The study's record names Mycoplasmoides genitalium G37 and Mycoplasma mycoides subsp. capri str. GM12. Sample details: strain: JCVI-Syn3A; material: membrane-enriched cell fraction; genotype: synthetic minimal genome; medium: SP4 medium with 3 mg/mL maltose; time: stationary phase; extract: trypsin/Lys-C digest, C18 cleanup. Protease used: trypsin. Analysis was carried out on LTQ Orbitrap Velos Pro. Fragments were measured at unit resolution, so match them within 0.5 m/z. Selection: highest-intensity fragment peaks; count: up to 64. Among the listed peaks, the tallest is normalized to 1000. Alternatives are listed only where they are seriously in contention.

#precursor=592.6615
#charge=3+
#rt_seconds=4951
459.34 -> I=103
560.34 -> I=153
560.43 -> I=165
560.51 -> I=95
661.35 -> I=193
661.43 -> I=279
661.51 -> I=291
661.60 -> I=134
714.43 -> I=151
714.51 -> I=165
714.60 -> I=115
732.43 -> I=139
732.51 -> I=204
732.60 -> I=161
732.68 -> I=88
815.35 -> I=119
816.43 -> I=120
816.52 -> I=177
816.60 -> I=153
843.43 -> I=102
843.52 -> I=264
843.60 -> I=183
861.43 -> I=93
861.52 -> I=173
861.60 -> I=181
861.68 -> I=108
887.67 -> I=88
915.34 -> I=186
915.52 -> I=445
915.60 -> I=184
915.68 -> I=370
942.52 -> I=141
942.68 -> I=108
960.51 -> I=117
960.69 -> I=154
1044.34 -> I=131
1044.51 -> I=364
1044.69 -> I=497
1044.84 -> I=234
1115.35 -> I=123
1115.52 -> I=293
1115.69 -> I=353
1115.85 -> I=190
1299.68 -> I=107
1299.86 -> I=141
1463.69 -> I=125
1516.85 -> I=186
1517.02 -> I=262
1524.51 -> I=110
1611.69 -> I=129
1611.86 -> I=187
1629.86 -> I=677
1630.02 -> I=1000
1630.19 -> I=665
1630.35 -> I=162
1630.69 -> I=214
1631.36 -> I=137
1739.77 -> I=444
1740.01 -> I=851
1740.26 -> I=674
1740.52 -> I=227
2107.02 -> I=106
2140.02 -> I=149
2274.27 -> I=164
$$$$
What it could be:
1) GFYHVVIVEATTQAIK (prob. 99%)
Mods: none
Chemical formula: C83H130N20O23
Precursor error: +0.5 ppm
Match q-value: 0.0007
Measured neutral mass: 1774.963 Da
Order taken from the database: G1-I7, Q13-A14
Fragment assignments:
1630.02  b15
1044.69  b9
915.52  b8
1115.69  b10
661.51  y6
843.52  y8-H2O
1517.02  b14
732.51  y7
1611.86  b15-H2O
861.60  y8
816.52  b7
560.43  y5
960.69  y9
714.43  y7-H2O or b13-H2O++
1299.86  b12-H2O
815.35  b15++
459.34  y4